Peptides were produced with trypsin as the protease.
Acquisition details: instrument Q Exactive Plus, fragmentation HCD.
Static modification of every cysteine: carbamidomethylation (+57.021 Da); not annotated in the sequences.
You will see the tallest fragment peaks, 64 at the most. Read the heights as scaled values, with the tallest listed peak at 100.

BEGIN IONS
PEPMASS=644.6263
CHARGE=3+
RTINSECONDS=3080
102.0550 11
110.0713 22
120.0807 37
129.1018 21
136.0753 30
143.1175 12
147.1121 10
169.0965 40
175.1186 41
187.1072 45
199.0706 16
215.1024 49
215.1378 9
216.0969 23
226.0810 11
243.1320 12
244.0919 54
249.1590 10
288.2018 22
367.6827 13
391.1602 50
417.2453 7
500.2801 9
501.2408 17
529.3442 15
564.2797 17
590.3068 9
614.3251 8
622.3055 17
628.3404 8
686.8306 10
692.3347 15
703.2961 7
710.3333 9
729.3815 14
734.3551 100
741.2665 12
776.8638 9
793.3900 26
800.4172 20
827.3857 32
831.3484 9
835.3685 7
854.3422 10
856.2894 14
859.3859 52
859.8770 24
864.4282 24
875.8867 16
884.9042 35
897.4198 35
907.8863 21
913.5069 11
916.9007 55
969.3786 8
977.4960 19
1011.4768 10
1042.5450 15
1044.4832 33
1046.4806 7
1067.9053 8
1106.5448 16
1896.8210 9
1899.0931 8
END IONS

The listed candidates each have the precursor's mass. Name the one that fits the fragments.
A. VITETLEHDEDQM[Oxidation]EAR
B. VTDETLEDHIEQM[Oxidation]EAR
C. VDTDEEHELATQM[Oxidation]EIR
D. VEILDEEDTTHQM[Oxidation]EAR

Select C (VDTDEEHELATQM[Oxidation]EIR). Matched ions (b and y): 2 for A, 2 for B, 14 for C and 3 for D.

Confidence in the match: 0.99
Ions assigned:
916.9007 → y15 2+
859.3859 → y14 2+
215.1024 → b2
187.1072 → a2
175.1186 → y1
884.9042 → y15-CH4SO 2+
827.3857 → y14-CH4SO 2+
793.3900 → y6
864.4282 → y7
288.2018 → y2
110.0713 → immonium H
907.8863 → y15-H2O 2+
977.4960 → y8
622.3055 → y10 2+
564.2797 → y4
1106.5448 → y9
1042.5450 → y9-CH4SO
692.3347 → y5
102.0550 → immonium E
913.5069 → y8-CH4SO
686.8306 → y11 2+
500.2801 → y4-CH4SO
590.3068 → y10-CH4SO 2+
628.3404 → y5-CH4SO
417.2453 → y3